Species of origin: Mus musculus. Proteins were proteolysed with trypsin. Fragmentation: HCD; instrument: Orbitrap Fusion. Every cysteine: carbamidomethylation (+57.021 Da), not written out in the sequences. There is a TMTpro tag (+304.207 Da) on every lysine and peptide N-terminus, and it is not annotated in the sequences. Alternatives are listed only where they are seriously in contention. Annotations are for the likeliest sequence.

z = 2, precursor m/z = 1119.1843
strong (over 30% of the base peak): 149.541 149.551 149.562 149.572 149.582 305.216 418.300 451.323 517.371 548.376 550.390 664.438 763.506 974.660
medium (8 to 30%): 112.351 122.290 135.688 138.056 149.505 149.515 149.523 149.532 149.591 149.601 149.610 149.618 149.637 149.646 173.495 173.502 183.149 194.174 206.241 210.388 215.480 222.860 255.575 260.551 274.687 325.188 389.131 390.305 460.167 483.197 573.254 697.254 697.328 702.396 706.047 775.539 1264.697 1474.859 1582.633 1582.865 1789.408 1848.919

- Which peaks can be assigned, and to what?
  whole tag 305.216 | a1+ 390.305 | b1+ 418.300 | y1+ 451.323 | b2+ 517.371 | y2+ 550.390 | b3+ 664.438 | b4+ 763.506 | y6+ 974.660 | y11+ 1474.859

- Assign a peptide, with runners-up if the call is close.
  IVFVPGCSVPLTIVK [high, 99%]

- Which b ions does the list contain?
  b1, b2, b3 and b4.

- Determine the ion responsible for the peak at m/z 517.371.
  Peak m/z 517.371 -> b2+: the first 2 residues (IV), charge 1+.

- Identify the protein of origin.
  Arginine--tRNA ligase, cytoplasmic (Rars1, Q9D0I9), residues 363 to 377.